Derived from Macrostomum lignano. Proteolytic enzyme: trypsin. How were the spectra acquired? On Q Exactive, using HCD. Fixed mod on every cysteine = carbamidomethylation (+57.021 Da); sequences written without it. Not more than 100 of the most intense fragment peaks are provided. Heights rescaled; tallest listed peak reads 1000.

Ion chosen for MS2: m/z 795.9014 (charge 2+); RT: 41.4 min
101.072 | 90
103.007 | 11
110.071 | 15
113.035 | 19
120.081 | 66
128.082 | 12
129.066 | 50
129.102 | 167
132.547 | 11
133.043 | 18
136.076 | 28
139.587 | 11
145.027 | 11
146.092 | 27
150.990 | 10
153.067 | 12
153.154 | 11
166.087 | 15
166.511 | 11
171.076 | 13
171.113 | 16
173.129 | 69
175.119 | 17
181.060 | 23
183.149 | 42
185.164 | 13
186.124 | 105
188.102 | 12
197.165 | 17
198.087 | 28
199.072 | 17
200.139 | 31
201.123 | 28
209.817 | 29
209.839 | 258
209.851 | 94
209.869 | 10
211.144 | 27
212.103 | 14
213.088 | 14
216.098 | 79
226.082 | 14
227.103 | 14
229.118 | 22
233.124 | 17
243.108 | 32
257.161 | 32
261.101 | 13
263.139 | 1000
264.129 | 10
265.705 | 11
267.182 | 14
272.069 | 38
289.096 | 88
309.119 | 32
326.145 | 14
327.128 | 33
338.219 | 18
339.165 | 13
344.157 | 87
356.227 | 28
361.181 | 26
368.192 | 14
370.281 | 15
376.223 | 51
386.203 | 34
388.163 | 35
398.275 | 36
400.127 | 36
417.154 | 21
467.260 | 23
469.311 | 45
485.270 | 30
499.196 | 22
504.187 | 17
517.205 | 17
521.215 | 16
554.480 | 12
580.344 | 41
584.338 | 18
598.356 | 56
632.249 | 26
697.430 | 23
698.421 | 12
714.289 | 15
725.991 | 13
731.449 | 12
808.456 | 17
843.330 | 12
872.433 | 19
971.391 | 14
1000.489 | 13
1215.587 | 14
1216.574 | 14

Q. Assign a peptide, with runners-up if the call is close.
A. TNQCQVEAGKVLPF
Chance of being right: 0.99

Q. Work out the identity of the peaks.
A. 166.09 (y1) | 263.14 (y2) | 376.22 (y3) | 731.45 (y7) | 216.10 (b2) | 344.16 (b3) | 504.19 (b4) | 632.25 (b5) | 1215.59 (b11) | 198.09 (b2-H2O) | 199.07 (b2-NH3) | 326.15 (b3-H2O) | 327.13 (b3-NH3) | 714.29 (b6-NH3) | 843.33 (b7-NH3) | 971.39 (b9-NH3) | 188.10 (a2) | 257.16 (AGK internal) | 356.23 (AGKV internal) | 386.20 (EAGK internal) | 388.16 (CQV internal) | 398.28 (GKVL internal) | 417.15 (QCQ internal) | 517.21 (CQVE internal) | 101.07 (Q immonium) | 120.08 (F immonium) | 133.04 (C(cam) immonium)